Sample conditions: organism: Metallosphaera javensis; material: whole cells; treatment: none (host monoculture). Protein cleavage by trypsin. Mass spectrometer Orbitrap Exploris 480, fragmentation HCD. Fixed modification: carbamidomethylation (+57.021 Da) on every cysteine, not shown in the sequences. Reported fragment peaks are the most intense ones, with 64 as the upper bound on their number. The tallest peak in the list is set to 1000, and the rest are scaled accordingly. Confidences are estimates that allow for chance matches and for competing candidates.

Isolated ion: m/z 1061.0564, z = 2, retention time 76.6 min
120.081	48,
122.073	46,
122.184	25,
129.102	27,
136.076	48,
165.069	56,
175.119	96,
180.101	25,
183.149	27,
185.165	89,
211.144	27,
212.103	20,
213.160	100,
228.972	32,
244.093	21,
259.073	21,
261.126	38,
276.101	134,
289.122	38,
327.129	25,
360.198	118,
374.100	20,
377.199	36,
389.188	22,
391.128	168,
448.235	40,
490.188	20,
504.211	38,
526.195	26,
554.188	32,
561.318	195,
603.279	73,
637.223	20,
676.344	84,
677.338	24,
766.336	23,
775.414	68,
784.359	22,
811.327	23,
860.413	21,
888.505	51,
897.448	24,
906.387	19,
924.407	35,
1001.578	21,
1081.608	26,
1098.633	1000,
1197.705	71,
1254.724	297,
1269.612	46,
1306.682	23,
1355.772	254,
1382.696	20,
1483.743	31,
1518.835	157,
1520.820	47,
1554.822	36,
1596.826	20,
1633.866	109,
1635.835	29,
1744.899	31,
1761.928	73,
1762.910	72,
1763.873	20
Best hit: VIM(ox)QDYTGVPLLVDLAAMR
Match probability: 0.99
Competing matches: nothing close
Elemental formula: C94H157N23O28S2
Calculated mass: 2120.1010 Da
Precursor error: -1.3 ppm
Intensity explained: 80%
Backbone bonds with an ion: 16 of 18
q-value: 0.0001
Order taken from the database: V1-I2, A17-M18
Peak assignments: 136.076 -> Y immonium, 175.119 -> y1, 183.149 -> int PL-28, 185.165 -> a2, 211.144 -> int PL, 213.160 -> b2, 244.093 -> int QD, 261.126 -> int IM(ox), 276.101 -> int M(ox)Q, 360.198 -> b3, 377.199 -> y3, 389.188 -> int IM(ox)Q, 391.128 -> int M(ox)QD, 448.235 -> y4, 504.211 -> int IM(ox)QD, 554.188 -> int M(ox)QDY, 561.318 -> y5, 603.279 -> b5, 676.344 -> y6, 766.336 -> b6, 775.414 -> y7, 860.413 -> b8-64, 888.505 -> y8, 924.407 -> b8, 1001.578 -> y9, 1081.608 -> y10-17, 1098.633 -> y10, 1197.705 -> y11, 1254.724 -> y12, 1355.772 -> y13, 1518.835 -> y14, 1633.866 -> y15, 1744.899 -> b16, 1761.928 -> y16